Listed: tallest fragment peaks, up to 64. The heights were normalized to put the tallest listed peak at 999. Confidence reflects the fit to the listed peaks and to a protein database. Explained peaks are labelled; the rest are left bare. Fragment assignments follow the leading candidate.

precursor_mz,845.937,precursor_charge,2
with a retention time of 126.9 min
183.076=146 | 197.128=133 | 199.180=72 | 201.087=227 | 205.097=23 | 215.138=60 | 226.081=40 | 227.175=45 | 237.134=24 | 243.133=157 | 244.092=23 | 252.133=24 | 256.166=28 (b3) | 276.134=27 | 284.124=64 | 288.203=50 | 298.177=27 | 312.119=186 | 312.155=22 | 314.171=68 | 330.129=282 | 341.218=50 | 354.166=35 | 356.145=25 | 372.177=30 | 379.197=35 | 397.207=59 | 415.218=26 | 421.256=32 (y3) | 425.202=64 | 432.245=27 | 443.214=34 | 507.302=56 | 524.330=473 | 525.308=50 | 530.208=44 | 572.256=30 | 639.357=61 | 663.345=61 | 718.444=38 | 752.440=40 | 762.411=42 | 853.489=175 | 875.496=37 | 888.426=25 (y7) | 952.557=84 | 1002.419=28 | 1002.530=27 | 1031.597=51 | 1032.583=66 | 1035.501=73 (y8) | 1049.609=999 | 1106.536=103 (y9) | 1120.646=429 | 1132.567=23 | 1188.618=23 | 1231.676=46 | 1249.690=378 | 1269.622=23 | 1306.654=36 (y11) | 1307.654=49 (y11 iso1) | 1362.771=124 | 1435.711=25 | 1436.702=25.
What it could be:
1) AALESIAFQSHDVFR (probable)
Mods: none
Elemental formula: C76H115N21O23
Calculated mass: 1689.8475 Da
Backbone bonds with an ion: 6 of 14
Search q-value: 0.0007
Observed mass: 1689.859 Da
Order not fixed by the main ion series: A1-L3, S5-I6, Q9-D12, V13-R15

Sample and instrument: The sample analysed here came from Chlorobaculum tepidum TLS. Sample details: material: whole cell lysate; time: 40 hours post incubation. The protein sample was treated with trypsin for digestion. Precursor fragmentation: HCD.